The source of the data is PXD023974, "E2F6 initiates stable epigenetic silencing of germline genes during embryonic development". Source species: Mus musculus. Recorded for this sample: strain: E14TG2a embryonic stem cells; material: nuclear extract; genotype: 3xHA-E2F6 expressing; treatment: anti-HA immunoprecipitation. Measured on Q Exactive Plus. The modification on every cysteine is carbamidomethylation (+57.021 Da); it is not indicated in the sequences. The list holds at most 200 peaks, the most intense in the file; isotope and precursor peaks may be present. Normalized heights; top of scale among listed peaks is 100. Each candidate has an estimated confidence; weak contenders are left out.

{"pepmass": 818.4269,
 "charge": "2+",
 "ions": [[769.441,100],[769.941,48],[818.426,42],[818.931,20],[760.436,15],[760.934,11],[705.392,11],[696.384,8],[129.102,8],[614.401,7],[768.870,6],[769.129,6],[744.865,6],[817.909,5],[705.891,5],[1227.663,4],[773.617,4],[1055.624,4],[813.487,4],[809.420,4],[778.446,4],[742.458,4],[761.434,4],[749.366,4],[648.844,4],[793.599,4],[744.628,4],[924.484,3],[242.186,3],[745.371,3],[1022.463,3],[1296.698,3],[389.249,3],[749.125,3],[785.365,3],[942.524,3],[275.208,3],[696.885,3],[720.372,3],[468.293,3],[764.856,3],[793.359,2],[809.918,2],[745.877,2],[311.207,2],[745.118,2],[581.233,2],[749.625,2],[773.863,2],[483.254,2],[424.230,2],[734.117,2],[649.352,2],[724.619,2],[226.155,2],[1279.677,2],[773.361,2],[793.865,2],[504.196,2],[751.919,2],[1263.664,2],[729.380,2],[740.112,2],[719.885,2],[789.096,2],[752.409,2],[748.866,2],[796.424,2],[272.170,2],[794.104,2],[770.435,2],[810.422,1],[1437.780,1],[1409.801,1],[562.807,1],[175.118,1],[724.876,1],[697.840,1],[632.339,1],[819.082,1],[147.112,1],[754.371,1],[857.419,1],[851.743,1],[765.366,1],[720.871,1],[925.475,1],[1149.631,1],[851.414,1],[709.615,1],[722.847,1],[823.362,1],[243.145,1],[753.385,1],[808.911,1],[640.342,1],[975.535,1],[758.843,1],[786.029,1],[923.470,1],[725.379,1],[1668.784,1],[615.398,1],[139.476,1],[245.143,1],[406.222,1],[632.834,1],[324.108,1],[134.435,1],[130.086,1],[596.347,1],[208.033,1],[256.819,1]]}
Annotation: y1 +K (147.112) | y2 +K (275.208) | y3 +N (389.249) | y5 +PK (614.401) | y7 +GA (742.458) | y8 +A (813.487) | y9 +E (942.524) | y10 +L (1055.624) | y12 +GD (1227.663) | y13 2+ +S[+79.9663] (697.840) | y14 2+ +L (754.371) | b2 +KL (242.186) | b5 +S[+79.9663]GD (581.233) | b7 +LE (823.362) | b10 +AGA (1022.463) | y1-H2O (129.102) | y1-NH3 (130.086) | y13-H3PO4 (1296.698) | y13-H3PO4 2+ (648.844) | y14-H3PO4 (1409.801) | y14-H3PO4 2+ (705.392) | b3-H3PO4 (311.207) | b5-H3PO4 (483.254) | b6-H3PO4 (596.347) | b8-H3PO4 (796.424) | b10-H3PO4 (924.484) | b12-H3PO4 (1149.631) | b13-H3PO4 (1263.664) | b13-H3PO4 2+ (632.339) | b14-H3PO4 2+ (696.384) | precursor-H3PO4 2+ (769.441) | precursor-H2O 2+ (809.420) | precursor 2+ (818.426) | int PK (226.155) | int KN (243.145) | int PKNK (468.293) | y5 M+1 (615.398) | b13-H3PO4 2+ M+1 (632.834) | y13-H3PO4 2+ M+1 (649.352) | b14-H3PO4 2+ M+1 (696.885) | y14-H3PO4 2+ M+1 (705.891) | precursor-H3PO4 2+ M+1 (769.941) | precursor-H3PO4 2+ M+2 (770.435) | precursor-H2O 2+ M+1 (809.918) | precursor-H2O 2+ M+2 (810.422) | precursor 2+ M+1 (818.931) | b10-H3PO4 M+1 (925.475)
Candidate: KLS[+79.9663]GDLEAGAPKNKK (99%)
Chemical formula: C67H119N20O25P; Organism: Mus musculus; Order not shown by the fragments: G4-D5, G9-A10, P11-K12